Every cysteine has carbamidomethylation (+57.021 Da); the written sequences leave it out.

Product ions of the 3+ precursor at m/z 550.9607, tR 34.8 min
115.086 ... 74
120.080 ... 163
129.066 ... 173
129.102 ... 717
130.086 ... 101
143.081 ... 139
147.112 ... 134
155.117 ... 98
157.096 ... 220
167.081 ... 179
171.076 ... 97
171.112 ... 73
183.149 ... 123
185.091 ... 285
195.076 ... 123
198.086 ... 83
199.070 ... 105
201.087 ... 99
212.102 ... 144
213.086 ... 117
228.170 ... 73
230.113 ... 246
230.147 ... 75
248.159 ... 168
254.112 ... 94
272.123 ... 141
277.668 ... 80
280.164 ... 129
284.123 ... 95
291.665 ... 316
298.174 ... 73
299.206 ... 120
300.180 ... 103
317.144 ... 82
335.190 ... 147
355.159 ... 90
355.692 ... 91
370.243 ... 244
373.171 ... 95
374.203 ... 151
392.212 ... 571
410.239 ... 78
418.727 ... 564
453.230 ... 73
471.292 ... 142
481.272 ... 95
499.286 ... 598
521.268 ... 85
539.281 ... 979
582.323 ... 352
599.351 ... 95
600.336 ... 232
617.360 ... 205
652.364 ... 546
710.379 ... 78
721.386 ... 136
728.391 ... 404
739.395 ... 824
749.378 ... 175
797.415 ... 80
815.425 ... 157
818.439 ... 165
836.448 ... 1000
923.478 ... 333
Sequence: KVAAETQSPSLFGSTK (very high)
Calculated mass: 1649.8625 Da
Intensity explained: 86%
Labelled peaks: 115.086 -> int(AA-CO) | 120.080 -> imm. F | 129.102 -> y(1)-H2O | 130.086 -> y(1)-NH3 | 143.081 -> int(AA) | 147.112 -> y(1) | 157.096 -> int(SP-CO) | 167.081 -> int(SP-H2O) | 171.112 -> int(VA) | 185.091 -> int(SP) | 201.087 -> int(AE) | 212.102 -> int(TQ-H2O) | 228.170 -> b(2) | 230.113 -> int(TQ) | 230.147 -> y(2)-H2O | 248.159 -> y(2) | 254.112 -> int(AAE-H2O) | 272.123 -> int(AAE) | 280.164 -> int(PSL-H2O) | 291.665 -> b(6)-H2O 2+ | 298.174 -> int(PSL) | 299.206 -> b(3) | 317.144 -> int(TQS) | 335.190 -> y(3) | 355.692 -> b(7)-H2O 2+ | 370.243 -> b(4) | 373.171 -> int(AAET) | 374.203 -> y(4)-H2O | 392.212 -> y(4) | 418.727 -> y(8) 2+ | 471.292 -> a(5) | 481.272 -> b(5)-H2O | 499.286 -> b(5) | 521.268 -> y(5)-H2O | 539.281 -> y(5) | 582.323 -> b(6)-H2O | 600.336 -> b(6) | 652.364 -> y(6) | 710.379 -> b(7)-H2O | 721.386 -> y(7)-H2O | 728.391 -> b(7) | 739.395 -> y(7) | 797.415 -> b(8)-H2O | 815.425 -> b(8) | 818.439 -> y(8)-H2O | 836.448 -> y(8) | 923.478 -> y(9)

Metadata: Sample from Homo sapiens. Ion dissociation was performed by HCD.